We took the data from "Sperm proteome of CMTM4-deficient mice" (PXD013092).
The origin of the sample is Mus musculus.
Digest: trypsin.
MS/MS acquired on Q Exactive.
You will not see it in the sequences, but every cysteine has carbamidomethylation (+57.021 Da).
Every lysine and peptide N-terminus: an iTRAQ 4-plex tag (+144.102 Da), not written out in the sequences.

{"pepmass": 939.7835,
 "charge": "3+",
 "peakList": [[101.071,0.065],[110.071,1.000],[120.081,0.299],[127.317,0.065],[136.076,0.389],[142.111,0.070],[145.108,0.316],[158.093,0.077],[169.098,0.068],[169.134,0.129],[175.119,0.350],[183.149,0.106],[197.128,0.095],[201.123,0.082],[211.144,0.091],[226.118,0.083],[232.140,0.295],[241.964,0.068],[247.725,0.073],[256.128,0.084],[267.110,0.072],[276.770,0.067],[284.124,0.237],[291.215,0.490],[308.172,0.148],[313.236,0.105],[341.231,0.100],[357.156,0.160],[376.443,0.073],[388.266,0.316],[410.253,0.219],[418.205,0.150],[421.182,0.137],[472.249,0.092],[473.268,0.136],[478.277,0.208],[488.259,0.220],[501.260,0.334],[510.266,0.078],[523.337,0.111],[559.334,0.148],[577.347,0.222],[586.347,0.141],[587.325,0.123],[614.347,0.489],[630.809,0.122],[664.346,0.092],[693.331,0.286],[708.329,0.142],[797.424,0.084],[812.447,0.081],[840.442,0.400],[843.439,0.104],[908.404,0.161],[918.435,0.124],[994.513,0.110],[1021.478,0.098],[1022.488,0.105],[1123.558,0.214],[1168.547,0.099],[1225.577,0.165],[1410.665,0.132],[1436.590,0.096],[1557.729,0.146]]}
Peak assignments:
mz,ion
175.119,y1 +R
232.140,y2 +G
908.404,y8
1021.478,y9 +I
1168.547,y10 +F
1225.577,y11 +G
1410.665,y13 +NA
1557.729,y14 +F
341.231,b2 +PV
501.260,b3 +C
614.347,b4 +L
840.442,b6 +PE
994.513,b8 +PG
1123.558,b9 +E
630.809,b10^2+ +H
158.093,y1-17
313.236,a2
473.268,a3
586.347,a4
812.447,a6
183.149,int. LP-28
211.144,int. LP
267.110,int. EH
284.124,int. EPG
421.182,int. PGEH
110.071,immonium H
120.081,immonium F
145.108,cleaved tag
1022.488,y9 isotope
Candidates, best first:
  PVCLPEPGEHFNAGFICTTAGWGR	0.99
Formula: C123[13C]3H185N34[15N]O35S2 | Monoisotopic mass: 2816.3285 Da | Precursor error: +0.1 ppm | Source protein: Ovochymase-2 (Ovch2, Q7M761) | Observed mass: 2816.329 Da